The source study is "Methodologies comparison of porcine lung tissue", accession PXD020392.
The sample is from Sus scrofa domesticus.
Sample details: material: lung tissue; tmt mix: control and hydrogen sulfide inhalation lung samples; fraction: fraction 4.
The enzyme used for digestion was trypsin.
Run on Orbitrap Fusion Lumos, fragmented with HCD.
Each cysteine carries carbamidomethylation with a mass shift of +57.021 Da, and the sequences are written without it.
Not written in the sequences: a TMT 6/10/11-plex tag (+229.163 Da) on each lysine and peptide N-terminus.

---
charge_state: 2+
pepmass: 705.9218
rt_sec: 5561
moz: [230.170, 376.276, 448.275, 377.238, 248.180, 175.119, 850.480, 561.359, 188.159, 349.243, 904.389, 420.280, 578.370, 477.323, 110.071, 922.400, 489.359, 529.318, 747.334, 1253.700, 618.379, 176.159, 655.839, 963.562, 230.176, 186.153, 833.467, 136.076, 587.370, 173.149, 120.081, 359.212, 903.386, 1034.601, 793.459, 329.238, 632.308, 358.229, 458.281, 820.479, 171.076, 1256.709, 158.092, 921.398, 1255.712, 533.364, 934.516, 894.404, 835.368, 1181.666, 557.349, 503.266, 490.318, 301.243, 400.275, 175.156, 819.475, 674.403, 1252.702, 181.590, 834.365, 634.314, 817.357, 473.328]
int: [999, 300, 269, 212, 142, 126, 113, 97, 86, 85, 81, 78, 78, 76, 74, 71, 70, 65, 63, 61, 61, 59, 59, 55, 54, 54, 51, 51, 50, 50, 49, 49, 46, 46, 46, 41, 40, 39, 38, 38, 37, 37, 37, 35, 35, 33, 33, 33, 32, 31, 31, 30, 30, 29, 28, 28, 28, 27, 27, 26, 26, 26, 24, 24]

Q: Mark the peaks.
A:
- immonium F, 120.081
- intact tag, 230.170
- a1, 349.243
- y1, 376.276
- b1, 377.238
- a2, 420.280
- b2, 448.275
- y2, 477.323
- a3, 533.364
- b3, 561.359
- y3, 578.370
- b4, 618.379
- y5, 793.459
- b6, 833.467
- y6, 850.480
- b7, 934.516
- y7, 963.562
- y8, 1034.601

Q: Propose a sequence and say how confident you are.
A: FAIGSQTTK
Certainty: 99%

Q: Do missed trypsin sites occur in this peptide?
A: No missed cleavages.

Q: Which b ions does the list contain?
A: b1, b2, b3, b4, b6 and b7.